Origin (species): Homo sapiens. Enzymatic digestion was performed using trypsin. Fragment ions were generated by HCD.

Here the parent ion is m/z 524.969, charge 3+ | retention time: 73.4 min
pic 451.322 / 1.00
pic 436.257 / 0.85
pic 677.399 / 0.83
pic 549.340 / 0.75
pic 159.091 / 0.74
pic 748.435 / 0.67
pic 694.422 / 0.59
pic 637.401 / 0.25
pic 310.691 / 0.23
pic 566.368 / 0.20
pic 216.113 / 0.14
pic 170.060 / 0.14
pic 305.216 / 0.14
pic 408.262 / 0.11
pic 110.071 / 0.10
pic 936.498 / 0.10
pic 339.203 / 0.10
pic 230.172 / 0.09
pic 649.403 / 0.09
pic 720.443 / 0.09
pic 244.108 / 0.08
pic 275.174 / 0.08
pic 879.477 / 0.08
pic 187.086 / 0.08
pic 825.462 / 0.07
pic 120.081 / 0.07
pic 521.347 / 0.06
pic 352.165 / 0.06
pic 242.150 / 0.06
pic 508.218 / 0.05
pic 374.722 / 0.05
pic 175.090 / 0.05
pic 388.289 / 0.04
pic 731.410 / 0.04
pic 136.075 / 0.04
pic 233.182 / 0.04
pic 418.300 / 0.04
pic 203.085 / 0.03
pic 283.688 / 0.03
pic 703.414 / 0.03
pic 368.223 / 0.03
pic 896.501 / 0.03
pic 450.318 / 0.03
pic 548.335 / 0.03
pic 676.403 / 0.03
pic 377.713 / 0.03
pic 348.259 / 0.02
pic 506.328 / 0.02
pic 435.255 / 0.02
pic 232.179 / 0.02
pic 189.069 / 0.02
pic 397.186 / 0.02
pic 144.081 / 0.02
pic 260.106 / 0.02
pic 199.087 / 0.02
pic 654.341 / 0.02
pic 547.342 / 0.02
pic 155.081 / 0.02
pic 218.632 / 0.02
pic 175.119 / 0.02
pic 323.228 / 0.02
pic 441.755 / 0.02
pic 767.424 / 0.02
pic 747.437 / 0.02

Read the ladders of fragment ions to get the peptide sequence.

With m/z 524.969 and charge 3+, the precursor has a neutral mass of 1571.885 Da.

y series, reading in from the C-terminus, initial value water plus a proton (19.018):
y1 451.322: +432.304 = K(+304.21)
y2 637.401: +186.079 = W
y3 694.422: +57.021 = G
y4 825.462: +131.040 = M
y5 896.501: +71.039 = A
Last y ion to MH+: 676.39 = unidentified residues

For the b series, read from the N-terminus and start from a proton (1.007):
b1 436.257: +435.250 = M with the terminal +304.21
b2 549.340: +113.083 = L/I
b3 677.399: +128.059 = Q
b4 748.435: +71.036 = A
b5 879.477: +131.042 = M
b6 936.498: +57.021 = G
Gap between the last b ion and the whole peptide (MH+, less water): 618.38 = a mass that would fit K(+304.21) + W

The peptide assignment is [+304.2071]-MLQAMGWK[+304.2071], for which the calculated mass is 1571.881 Da. Note that the steps do not separate L from I.

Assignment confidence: 99%
Ions assigned: 451.322 (y(1)+), 436.257 (b(1)+), 677.399 (b(3)+), 549.340 (b(2)+), 159.091 (immonium W), 748.435 (b(4)+), 694.422 (y(3)+), 637.401 (y(2)+), 310.691 (y(2)-NH3++), 216.113 (int. GW-CO), 305.216 (tag ion), 408.262 (a(1)+), 936.498 (b(6)+), 339.203 (y(3)-NH3++), 649.403 (a(3)+), 720.443 (a(4)+), 244.108 (int. GW), 879.477 (b(5)+), 825.462 (y(4)+), 521.347 (a(2)+), 242.150 (int. LQ), 175.090 (int. AM-CO), 731.410 (b(4)-NH3+), 203.085 (int. AM), 896.501 (y(5)+), 189.069 (int. MG), 260.106 (int. AMG)